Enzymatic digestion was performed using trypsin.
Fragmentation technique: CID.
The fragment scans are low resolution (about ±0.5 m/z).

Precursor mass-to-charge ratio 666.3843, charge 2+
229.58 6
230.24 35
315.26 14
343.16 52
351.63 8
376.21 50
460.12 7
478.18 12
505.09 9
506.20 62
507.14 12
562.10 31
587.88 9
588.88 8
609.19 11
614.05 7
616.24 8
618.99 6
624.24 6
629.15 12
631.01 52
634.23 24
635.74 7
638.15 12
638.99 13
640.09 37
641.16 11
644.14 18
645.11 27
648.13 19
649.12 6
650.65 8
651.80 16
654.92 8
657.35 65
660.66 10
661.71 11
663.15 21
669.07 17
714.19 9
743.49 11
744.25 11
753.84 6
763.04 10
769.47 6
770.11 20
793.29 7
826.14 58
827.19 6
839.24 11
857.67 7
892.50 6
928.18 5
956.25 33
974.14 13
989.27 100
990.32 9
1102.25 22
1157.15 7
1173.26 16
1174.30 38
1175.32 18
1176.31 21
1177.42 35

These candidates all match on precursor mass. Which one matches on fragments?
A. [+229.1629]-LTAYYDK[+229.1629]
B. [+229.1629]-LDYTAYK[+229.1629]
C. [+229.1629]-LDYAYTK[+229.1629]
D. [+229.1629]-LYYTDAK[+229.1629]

D. Matches among the b and y ions: 4 for A, 5 for B, 5 for C and 10 for D.

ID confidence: 85%
Peak annotations: 989.27 y6, 657.35 parent-H2O 2+, 506.20 b2, 826.14 y5, 343.16 b1, 376.21 y1, 956.25 b6, 562.10 y3, 645.11 y4-H2O, 663.15 y4, 770.11 b4, 669.07 b3, 478.18 a2, 507.14 b2 iso1, 990.32 y6 iso1, 827.19 y5 iso1, 928.18 a6